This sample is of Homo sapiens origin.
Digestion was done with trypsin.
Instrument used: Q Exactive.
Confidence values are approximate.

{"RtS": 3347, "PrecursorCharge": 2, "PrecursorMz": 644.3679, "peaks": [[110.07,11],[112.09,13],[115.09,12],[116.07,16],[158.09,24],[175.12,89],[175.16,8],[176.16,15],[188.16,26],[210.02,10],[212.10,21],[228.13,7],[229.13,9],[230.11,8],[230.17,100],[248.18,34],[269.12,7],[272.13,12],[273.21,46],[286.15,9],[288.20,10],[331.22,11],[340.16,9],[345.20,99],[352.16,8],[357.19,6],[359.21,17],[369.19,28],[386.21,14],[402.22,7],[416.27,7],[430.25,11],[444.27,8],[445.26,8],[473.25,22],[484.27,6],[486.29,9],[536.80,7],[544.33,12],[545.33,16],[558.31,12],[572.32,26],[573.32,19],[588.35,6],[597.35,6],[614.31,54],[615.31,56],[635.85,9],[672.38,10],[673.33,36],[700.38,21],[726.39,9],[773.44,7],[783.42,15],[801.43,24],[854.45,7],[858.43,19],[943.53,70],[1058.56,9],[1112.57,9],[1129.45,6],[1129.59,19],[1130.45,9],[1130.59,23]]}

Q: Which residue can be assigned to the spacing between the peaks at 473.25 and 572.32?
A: Peak-to-peak difference 99.07; matches valine (V), residue mass 99.07.

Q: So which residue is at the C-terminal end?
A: R, that is, arginine.

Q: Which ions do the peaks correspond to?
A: {"175.12": "y1", "588.35": "y5", "943.53": "y9", "345.20": "b1", "402.22": "b2", "473.25": "b3", "572.32": "b4", "700.38": "b5", "801.43": "b6", "158.09": "y1-17", "286.15": "y2-17", "357.19": "y3-17", "783.42": "b6-18", "445.26": "a3", "544.33": "a4", "773.44": "a6", "635.85": "p-17^2", "228.13": "internal GAV", "112.09": "imm. R-17", "230.17": "intact tag"}

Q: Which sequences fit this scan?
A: (tmt)-N(deam)GAVQTIAQR (90%)

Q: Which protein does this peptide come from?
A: Small ribosomal subunit protein uS5m (MRPS5, P82675), residues 151 to 160.

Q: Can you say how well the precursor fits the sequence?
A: +5.2 ppm, based on a calculated m/z of 644.3646.

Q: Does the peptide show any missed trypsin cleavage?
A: Missed cleavages: none.